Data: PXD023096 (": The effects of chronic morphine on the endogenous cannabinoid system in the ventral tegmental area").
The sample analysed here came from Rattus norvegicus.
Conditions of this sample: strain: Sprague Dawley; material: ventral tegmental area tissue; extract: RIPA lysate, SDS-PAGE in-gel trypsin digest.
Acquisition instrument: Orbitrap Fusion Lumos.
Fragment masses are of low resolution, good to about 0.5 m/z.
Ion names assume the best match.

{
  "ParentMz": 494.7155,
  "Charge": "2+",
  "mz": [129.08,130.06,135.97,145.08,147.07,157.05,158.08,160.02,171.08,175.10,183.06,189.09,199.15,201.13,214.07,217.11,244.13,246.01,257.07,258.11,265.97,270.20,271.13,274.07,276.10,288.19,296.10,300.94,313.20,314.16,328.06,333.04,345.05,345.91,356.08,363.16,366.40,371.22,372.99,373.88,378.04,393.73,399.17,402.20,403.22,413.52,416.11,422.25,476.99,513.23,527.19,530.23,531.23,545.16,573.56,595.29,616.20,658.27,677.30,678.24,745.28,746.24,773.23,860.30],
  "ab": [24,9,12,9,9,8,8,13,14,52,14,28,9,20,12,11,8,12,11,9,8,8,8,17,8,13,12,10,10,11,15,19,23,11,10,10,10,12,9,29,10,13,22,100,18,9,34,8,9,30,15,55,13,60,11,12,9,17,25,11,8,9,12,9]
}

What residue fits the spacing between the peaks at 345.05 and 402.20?
The two peaks differ by 57.15; this matches glycine (G), residue mass 57.02.

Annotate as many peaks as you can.
y1 +R 175.10
y2 +V 274.07
y3 +A 345.05
y4 +G 402.20
y5 +Q 530.23
y6 +F 677.30
b2 +SG 145.08
y1-H2O 157.05
y1-NH3 158.08
y2-NH3 257.07
y5-NH3 513.23
y7-H3PO4 746.24
b3-H3PO4 214.07
y4+i 403.22
y5+i 531.23
y6+i 678.24

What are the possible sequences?
SGS[+79.9663]FQGAVR
Posterior probability: 0.95
Other candidates: nothing close